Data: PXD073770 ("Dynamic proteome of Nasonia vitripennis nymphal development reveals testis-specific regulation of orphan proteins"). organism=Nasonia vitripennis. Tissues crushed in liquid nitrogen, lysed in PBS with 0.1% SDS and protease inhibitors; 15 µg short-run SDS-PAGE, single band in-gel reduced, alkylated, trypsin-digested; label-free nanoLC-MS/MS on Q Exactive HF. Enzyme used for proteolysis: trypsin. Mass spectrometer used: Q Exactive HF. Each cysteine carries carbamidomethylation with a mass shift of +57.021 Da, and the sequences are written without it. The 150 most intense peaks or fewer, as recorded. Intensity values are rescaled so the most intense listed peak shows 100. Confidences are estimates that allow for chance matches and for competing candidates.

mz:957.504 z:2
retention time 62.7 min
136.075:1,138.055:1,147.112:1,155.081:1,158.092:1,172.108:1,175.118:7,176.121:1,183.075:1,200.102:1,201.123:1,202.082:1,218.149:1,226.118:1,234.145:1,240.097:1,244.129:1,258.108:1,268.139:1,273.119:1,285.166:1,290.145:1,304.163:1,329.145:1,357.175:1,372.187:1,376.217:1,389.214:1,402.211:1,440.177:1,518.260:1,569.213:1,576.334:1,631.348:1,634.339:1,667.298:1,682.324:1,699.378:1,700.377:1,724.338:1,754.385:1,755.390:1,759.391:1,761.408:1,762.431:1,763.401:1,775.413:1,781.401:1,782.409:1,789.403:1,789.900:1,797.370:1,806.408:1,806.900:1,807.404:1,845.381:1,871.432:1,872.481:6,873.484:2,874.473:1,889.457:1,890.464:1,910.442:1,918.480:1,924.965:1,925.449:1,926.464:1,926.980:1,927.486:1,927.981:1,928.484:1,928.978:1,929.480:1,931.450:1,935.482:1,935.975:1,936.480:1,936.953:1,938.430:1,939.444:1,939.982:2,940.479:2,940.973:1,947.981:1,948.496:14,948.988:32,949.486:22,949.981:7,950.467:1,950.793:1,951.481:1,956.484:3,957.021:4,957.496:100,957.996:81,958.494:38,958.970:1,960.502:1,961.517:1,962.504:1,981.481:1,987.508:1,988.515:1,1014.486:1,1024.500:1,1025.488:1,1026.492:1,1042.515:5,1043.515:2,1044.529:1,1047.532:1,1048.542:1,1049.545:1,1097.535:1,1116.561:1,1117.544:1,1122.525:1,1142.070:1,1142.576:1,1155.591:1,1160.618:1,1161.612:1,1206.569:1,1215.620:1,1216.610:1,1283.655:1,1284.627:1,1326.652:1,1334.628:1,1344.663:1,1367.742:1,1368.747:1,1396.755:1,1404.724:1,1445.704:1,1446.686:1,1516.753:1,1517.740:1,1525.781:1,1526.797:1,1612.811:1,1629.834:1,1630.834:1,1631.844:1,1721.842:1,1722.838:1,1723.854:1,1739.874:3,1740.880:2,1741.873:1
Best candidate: QRLATEVEDLQLEVDR (99%)
Modified residues: none
Monoisotopic mass: 1912.9854 Da
Bond coverage: 14 of 15
Measured neutral mass: 1912.993 Da
Order taken from the database: Q1-R2
Peak identities: 175.118 is y1+, 290.145 is y2+, 389.214 is y3+, 518.260 is y4+, 759.391 is y6+, 872.481 is y7+, 987.508 is y8+, 1116.561 is y9+, 1215.620 is y10+, 1344.663 is y11+, 1445.704 is y12+, 1516.753 is y13+, 1629.834 is y14+, 285.166 is b2+, 699.378 is b6+, 927.486 is b8+, 1042.515 is b9+, 1155.591 is b10+, 1283.655 is b11+, 1396.755 is b12+, 1525.781 is b13+, 763.401 is b13++, 1739.874 is b15+, 158.092 is y1-NH3+, 273.119 is y2-NH3+, 372.187 is y3-NH3+, 1326.652 is y11-H2O+, 1612.811 is y14-NH3+, 806.408 is y14-H2O++, 268.139 is b2-NH3+, 1024.500 is b9-H2O+, 1025.488 is b9-NH3+, 754.385 is b13-H2O++, 1722.838 is b15-NH3+, 1368.747 is a12+, 948.496 is precursor-H2O++, 948.988 is precursor-NH3++, 957.496 is precursor++, 357.175 is int. DLQ, 176.121 is y1+ isotope, 700.377 is b6+ isotope, 873.484 is y7+ isotope, 928.484 is b8+ isotope, 929.480 is b8+ 2nd isotope, 949.486 is precursor-NH3++ isotope, 949.981 is precursor-NH3++ 2nd isotope, 957.996 is precursor++ isotope, 958.494 is precursor++ 2nd isotope, 988.515 is y8+ isotope, 1026.492 is b9-NH3+ isotope, 1043.515 is b9+ isotope, 1526.797 is b13+ isotope, 1630.834 is y14+ isotope, 1631.844 is y14+ 2nd isotope, 1723.854 is b15-NH3+ isotope, 1740.880 is b15+ isotope, 1741.873 is b15+ 2nd isotope
Probably mixed in: QAEQELADAHEQLNELSAQNASISAAK, 3+, precursor 956.13. Ions: 147.112 is y1+, 200.102 is b2+, 218.149 is y2+, 329.145 is b3+, 376.217 is y4+, 576.334 is y6+, 960.502 is y10+, 1160.618 is y12+